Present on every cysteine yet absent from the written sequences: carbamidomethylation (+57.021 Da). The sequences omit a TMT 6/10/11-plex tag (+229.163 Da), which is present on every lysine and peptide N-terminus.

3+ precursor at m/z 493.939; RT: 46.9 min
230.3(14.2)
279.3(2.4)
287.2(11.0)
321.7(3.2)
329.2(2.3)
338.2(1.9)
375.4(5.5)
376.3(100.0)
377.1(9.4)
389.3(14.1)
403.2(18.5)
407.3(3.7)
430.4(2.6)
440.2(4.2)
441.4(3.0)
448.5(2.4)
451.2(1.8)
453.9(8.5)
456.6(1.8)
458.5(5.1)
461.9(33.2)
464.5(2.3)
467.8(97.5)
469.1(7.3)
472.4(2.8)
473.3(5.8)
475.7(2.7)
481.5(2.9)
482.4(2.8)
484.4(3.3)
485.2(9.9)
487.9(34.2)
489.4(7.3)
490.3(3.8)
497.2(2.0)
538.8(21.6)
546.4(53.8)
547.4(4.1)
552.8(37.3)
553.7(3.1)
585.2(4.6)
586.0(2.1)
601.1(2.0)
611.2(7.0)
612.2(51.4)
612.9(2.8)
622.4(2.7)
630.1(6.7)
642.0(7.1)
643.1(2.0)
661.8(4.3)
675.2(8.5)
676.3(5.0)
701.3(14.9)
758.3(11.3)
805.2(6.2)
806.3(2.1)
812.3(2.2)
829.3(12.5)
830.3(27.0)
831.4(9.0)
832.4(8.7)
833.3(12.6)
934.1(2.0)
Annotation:
376.3,y1 +K
489.4,y2 +L
546.4,y3 +G
585.2,b3 +HSM
321.7,b4 2+ +G
403.2,b5 2+ +Y
467.8,b6 2+ +E
552.8,b8 2+ +GL
487.9,precursor-H2O 3+
377.1,y1 isotope
547.4,y3 isotope
586.0,b3 isotope
Putative IDs:
1. HSMGYEGLK, probability 0.99
Matched intensity: 48%; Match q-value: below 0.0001; From protein: Neuroserpin (Serpini1, O35684); Species: Mus musculus; Measured neutral mass: 1478.795 Da; Order not fixed by the main ion series: H1-M3

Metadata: Source organism: Mus musculus. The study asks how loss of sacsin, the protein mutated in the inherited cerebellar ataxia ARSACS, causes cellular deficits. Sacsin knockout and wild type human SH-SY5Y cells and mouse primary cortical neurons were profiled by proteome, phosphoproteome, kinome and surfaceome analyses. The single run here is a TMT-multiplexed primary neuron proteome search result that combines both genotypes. The proteins were cleaved with trypsin. The peptide ions were fragmented by CID. Fragment masses are of low resolution, good to about 0.5 m/z.